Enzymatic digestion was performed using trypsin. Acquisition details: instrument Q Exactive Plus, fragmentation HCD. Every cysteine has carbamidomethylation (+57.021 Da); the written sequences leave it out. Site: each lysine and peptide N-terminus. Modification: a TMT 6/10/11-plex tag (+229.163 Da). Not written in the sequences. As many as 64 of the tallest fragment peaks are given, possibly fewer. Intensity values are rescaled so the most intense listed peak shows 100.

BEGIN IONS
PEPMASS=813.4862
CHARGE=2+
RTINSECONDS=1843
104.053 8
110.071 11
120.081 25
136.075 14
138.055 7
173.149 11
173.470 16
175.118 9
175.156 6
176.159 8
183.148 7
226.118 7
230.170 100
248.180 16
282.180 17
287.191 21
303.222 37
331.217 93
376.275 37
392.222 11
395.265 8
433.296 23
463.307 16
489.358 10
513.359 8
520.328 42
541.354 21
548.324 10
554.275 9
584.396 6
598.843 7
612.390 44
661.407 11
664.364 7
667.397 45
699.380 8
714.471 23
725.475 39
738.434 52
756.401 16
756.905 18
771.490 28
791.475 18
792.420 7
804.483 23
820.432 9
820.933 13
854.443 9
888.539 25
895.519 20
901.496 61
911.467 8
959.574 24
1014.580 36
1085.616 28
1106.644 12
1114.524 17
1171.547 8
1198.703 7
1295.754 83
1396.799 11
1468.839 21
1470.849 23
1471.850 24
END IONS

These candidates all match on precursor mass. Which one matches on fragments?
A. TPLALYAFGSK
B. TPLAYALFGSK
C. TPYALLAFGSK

The answer is A. Matches (b and y ions) = 17 for A, 13 for B and 11 for C.

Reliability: almost certain
Ion assignments: 120.081 -> imm. F; 136.075 -> imm. Y; 230.170 -> tag ion; 282.180 -> PLA internal; 303.222 -> a1; 331.217 -> b1; 376.275 -> y1; 395.265 -> PLAL internal; 463.307 -> y2; 513.359 -> a3; 520.328 -> y3; 541.354 -> b3; 584.396 -> a4; 612.390 -> b4; 667.397 -> y4; 725.475 -> b5; 738.434 -> y5; 804.483 -> precursor-H2O++; 888.539 -> b6; 901.496 -> y6; 959.574 -> b7; 1014.580 -> y7; 1085.616 -> y8; 1106.644 -> b8; 1198.703 -> y9; 1295.754 -> y10